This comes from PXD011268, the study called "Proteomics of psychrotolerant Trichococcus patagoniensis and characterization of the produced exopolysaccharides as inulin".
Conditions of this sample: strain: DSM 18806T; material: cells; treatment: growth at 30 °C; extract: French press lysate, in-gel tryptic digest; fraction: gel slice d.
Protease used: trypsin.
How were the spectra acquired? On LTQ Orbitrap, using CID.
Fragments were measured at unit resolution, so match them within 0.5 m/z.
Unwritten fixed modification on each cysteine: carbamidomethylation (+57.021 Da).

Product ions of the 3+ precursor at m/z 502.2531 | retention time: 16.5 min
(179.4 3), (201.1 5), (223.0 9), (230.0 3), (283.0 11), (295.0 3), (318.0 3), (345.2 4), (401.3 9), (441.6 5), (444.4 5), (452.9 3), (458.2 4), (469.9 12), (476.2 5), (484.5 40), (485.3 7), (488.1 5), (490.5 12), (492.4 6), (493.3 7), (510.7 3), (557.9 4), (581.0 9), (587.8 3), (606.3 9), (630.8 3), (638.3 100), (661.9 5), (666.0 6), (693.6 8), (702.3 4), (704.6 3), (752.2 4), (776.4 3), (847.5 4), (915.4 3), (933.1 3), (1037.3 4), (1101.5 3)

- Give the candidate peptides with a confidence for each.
    TQDM[Oxidation]LSQIKPGDR (prob. 0.99)

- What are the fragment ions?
    444.4 y(4)
  223.0 y(4)(2+)
  581.0 y(10)(2+)
  638.3 y(11)(2+) +D
  345.2 b(3) +TQD
  492.4 b(4) +M[Oxidation]
  666.0 b(12)(2+)

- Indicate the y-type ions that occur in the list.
  y4, y10 and y11.

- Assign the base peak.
  The ion y(11)(2+) gives the peak at m/z 638.3; it corresponds to the last 11 residues (DMLSQIKPGDR), charge 2+.

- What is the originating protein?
  Protein translocase subunit yajC (C8U37_1339, A0A2T5I810), residues 32 to 44.

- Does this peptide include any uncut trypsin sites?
  None present.